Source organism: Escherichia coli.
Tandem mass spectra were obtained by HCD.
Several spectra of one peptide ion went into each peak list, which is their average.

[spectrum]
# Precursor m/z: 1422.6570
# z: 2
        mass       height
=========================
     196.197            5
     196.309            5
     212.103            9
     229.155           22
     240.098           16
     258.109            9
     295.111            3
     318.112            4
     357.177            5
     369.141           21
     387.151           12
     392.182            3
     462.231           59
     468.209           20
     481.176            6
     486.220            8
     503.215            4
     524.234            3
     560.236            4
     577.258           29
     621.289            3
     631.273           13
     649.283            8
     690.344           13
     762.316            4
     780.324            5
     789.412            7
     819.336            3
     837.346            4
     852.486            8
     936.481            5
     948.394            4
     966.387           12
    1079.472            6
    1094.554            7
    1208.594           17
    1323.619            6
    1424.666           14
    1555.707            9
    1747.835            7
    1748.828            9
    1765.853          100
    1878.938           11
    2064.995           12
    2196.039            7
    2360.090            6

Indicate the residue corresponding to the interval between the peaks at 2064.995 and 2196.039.
The gap comes to 131.044. The residue that fits is methionine (M), residue mass 131.040.

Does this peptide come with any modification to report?
Yes (deamidation on N21).

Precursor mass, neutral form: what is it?
2843.299 Da, found by subtracting 1.00728 from the m/z and multiplying the difference by 2.

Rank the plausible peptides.
EQEVYMGEIPLMTDNGTFVIN(deam)GTER [0.99]

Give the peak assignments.
b2-H2O 240.10
b2 258.11
internal YM 295.11
internal MGE 318.11
internal QEV 357.18
b3-H2O 369.14
b3 387.15
internal EVY 392.18
y4 462.23
b4-H2O 468.21
internal YMGE 481.18
b4 486.22
y5-NH3 560.24
y5 577.26
a5 621.29
b5-H2O 631.27
b5 649.28
y6 690.34
b6-H2O 762.32
b6 780.32
y7 789.41
b7-H2O 819.34
b7 837.35
y8 936.48
b8 966.39
b9 1079.47
y10 1094.55
y11 1208.59
y12 1323.62
y13 1424.67
y14 1555.71
y16-H2O 1747.84
y16-NH3 1748.83
y16 1765.85
y17 1878.94
y19 2065.00
y20 2196.04

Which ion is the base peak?
For m/z 1765.853, the assignment is y16: the last 16 residues (PLMTDNGTFVINGTER), charge 1+.

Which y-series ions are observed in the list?
y4, y5, y6, y7, y8, y10, y11, y12, y13, y14, y16, y17, y19 and y20.